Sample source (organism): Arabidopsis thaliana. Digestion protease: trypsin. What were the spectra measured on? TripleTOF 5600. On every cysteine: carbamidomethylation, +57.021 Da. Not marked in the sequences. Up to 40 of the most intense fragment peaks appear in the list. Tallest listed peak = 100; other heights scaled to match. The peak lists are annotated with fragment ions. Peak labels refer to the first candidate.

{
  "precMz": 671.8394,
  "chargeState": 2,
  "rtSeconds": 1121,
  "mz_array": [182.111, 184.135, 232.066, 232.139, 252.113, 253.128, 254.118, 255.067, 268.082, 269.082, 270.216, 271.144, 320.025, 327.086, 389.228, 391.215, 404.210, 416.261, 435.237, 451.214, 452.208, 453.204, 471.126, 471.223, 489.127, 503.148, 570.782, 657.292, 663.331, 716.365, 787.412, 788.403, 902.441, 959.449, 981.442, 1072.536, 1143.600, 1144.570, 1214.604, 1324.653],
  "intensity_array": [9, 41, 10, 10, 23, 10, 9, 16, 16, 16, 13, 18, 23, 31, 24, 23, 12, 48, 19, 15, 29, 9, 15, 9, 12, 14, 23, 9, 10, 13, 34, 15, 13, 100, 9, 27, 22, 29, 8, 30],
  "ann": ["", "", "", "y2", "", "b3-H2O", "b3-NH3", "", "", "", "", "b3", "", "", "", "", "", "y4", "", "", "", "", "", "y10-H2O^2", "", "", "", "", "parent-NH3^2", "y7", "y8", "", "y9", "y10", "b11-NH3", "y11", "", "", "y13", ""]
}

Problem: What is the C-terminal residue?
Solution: Arginine, R.

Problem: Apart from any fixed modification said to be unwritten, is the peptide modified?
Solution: Nope.

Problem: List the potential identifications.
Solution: QAALGDANADAIGR (prob. 99%)

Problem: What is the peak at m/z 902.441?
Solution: That peak, m/z 902.441, is y9: the last 9 residues (DANADAIGR), charge 1+.